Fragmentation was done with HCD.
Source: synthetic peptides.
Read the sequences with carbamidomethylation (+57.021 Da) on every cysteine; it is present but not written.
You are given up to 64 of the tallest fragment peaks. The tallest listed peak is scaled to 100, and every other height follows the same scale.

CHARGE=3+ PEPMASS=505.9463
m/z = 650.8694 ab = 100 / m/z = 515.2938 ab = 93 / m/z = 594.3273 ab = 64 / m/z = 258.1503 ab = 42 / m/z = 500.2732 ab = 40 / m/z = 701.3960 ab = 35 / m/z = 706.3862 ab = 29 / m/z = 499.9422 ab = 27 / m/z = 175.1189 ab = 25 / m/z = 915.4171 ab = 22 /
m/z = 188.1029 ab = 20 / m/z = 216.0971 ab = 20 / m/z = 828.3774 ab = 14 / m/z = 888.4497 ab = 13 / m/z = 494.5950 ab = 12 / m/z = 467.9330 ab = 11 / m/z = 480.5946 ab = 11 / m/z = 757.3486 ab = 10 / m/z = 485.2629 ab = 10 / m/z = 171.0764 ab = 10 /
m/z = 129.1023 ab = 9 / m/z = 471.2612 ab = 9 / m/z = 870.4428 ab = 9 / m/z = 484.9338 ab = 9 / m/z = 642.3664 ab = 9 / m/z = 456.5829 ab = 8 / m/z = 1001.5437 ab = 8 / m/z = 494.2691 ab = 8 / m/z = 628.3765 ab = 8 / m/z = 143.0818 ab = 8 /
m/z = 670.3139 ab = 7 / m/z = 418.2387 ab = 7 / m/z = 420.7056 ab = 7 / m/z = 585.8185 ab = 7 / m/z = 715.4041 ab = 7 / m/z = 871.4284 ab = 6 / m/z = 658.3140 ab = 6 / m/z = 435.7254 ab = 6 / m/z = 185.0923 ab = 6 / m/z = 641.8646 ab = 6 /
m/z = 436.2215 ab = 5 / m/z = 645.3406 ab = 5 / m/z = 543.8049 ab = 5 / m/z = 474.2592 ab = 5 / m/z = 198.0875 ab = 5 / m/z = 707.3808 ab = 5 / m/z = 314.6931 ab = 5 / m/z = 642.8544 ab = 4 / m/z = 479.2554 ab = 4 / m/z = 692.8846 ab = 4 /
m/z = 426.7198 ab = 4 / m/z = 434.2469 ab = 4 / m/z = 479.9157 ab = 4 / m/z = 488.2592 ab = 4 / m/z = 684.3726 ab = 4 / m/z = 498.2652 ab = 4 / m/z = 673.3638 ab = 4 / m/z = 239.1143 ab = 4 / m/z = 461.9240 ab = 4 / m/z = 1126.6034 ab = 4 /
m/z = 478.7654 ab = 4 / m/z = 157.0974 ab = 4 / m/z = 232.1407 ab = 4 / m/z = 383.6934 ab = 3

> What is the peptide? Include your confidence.
NTLTRQSSLPKDR
Confidence: 99%

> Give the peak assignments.
175.12,y1
188.10,a2
198.09,b2-H2O
216.10,b2
258.15,y4++
314.69,y5++
418.24,y3
434.25,y11+++
435.73,b8-H2O++
436.22,b8-NH3++
467.93,y12+++
498.27,y4-NH3
499.94,precursor-H2O+++
500.27,precursor-NH3+++
515.29,y4
543.80,y9++
585.82,y10-NH3++
594.33,y10++
628.38,y5
641.86,y11-H2O++
642.37,y11-NH3++
650.87,y11++
692.88,y12-NH3++
701.40,y12++
715.40,y6
870.44,b8-H2O
871.43,b8-NH3
888.45,b8
1001.54,b9